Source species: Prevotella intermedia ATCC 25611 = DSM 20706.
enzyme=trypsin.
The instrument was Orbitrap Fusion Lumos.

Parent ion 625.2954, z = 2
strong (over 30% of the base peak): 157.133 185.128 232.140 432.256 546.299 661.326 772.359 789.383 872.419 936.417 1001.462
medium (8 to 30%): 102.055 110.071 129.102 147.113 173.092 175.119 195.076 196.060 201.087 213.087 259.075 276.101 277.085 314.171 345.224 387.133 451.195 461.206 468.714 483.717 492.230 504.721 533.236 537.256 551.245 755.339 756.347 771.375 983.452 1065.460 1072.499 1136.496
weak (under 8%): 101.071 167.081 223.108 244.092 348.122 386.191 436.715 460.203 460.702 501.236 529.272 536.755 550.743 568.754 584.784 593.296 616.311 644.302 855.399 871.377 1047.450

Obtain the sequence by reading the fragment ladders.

The uncharged mass of the precursor at m/z 625.2954 (2+) is 1248.576 Da.

y ladder, read from the C-terminal end, beginning with water plus a proton (19.018):
y1 175.119: +156.101 = R
y2 232.140: +57.021 = G
y3 345.224: +113.084 = L/I
y4 432.256: +87.032 = S
y5 546.299: +114.043 = N
y6 661.326: +115.027 = D
y7 789.383: +128.057 = Q
y8 936.417: +147.034 = M(+15.99)
y9 1065.460: +129.043 = E
y10 1136.496: +71.036 = A
Between the last y ion and the whole peptide (MH+): 113.09 = L/I

b ions in order from the N-terminus, measured from a proton (1.007):
b2 185.128: +184.121 = a gap that may be A + L/I (this step gives no order)
b3 314.171: +129.043 = E
b4 461.206: +147.035 = M(+15.99)

The spectrum matches LAEM(+15.99)QDNSIGR, whose calculated mass is 1248.577 Da. The steps do not tell L from I, so the letters chosen there are not shown by the ladders.

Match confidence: very high, 99%
Matched peaks:
m/z 101.071: immonium Q
m/z 102.055: immonium E
m/z 157.133: a2
m/z 173.092: int(AE-CO)
m/z 175.119: y1
m/z 185.128: b2
m/z 201.087: int(AE)
m/z 232.140: y2
m/z 244.092: int(QD)
m/z 259.075: int(EM(+15.99)-H2O)
m/z 276.101: int(M(+15.99)Q)
m/z 277.085: int(EM(+15.99))
m/z 314.171: b3
m/z 345.224: y3
m/z 348.122: int(AEM(+15.99))
m/z 386.191: y7-H2O²⁺
m/z 432.256: y4
m/z 436.715: y8-CH4SO²⁺
m/z 460.203: y8-NH3²⁺
m/z 460.702: y8-NH3²⁺ iso1
m/z 461.206: b4
m/z 468.714: y8²⁺
m/z 501.236: y9-CH4SO²⁺
m/z 529.272: y5-NH3
m/z 533.236: y9²⁺
m/z 536.755: y10-CH4SO²⁺
m/z 537.256: y10-CH4SO²⁺ iso1
m/z 546.299: y5
m/z 568.754: y10²⁺
m/z 593.296: parent-CH4SO²⁺
m/z 644.302: y6-NH3
m/z 661.326: y6
m/z 771.375: y7-H2O
m/z 772.359: y7-NH3
m/z 789.383: y7
m/z 872.419: y8-CH4SO
m/z 936.417: y8
m/z 1001.462: y9-CH4SO
m/z 1047.450: y9-H2O
m/z 1065.460: y9
m/z 1072.499: y10-CH4SO
m/z 1136.496: y10